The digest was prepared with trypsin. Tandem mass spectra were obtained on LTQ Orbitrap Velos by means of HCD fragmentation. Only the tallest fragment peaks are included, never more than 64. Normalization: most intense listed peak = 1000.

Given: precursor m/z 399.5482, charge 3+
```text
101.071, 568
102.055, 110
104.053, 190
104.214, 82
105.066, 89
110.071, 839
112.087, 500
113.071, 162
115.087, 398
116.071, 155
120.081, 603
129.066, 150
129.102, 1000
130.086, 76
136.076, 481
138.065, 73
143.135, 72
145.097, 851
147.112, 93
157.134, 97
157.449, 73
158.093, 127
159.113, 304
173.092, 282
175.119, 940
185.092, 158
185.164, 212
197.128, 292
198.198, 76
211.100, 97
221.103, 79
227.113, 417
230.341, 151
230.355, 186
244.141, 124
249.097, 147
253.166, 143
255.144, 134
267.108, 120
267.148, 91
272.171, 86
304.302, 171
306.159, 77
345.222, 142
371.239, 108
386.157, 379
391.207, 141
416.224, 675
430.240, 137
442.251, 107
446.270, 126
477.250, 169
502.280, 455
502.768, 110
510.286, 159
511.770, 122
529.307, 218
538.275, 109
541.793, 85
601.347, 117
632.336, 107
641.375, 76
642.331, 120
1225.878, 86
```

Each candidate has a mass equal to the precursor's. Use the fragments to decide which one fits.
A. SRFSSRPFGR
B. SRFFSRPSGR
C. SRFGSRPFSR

B, sequence SRFFSRPSGR. How many b and y ions match? 5 for A, 7 for B and 5 for C.

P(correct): 99%
Ion assignments: {"Imm-R-NH3": 112.087, "Imm-F": 120.081, "y1-NH3": 158.093, "y1": 175.119, "b2-NH3": 227.113, "b2": 244.141, "b3": 391.207, "y4": 416.224, "y8^2": 477.250, "b9^2": 511.770, "b4": 538.275, "y6-NH3": 642.331}